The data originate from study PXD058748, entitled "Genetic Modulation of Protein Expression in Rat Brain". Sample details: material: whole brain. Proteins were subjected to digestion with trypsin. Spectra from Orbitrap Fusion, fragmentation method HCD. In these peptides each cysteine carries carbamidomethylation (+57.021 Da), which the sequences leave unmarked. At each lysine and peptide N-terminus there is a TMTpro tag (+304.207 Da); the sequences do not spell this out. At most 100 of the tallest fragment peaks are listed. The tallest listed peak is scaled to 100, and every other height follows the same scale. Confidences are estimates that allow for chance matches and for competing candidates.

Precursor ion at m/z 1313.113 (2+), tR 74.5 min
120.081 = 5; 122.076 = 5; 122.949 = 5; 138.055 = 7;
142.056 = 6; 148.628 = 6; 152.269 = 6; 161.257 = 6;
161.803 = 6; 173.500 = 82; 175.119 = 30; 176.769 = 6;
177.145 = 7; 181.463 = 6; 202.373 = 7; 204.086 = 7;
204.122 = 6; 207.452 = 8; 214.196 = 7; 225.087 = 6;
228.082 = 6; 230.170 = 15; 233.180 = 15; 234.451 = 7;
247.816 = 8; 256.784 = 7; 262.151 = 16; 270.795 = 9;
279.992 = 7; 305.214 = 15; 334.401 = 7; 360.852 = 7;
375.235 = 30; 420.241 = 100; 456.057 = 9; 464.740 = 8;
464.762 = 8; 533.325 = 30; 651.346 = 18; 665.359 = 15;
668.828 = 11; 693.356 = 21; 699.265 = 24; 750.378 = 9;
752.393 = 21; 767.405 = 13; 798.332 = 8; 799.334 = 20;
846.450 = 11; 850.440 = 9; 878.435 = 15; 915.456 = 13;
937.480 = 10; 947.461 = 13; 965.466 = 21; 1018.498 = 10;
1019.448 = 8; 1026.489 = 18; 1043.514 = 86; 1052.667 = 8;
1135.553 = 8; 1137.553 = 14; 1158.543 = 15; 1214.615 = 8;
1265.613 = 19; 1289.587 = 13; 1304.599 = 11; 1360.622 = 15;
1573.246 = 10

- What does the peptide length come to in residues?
  Residues: 20.

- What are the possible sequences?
  DLCGQSATQAMDQYTFELSR (0.99)

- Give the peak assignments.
  immonium F 120.081 | y1 175.119 | y2 262.151 | intact tag 305.214 | y3 375.235 | b1 420.241 | b2 533.325 | y5 651.346 | a3 665.359 | b3 693.356 | b4 750.378 | y6 752.393 | a5 850.440 | b5 878.435 | y7 915.456 | b6-H2O 947.461 | b6 965.466 | b7-H2O 1018.498 | y8-NH3 1026.489 | y8 1043.514 | b8 1137.553 | y9 1158.543 | b9 1265.613 | y10 1289.587 | prec-NH3²⁺ 1304.599 | y11 1360.622

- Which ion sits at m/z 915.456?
  The peak at m/z 915.456 is assigned to y7, which represents the last 7 residues (YTFELSR), charge 1+.

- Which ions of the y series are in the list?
  y1, y2, y3, y5, y6, y7, y8, y9, y10 and y11.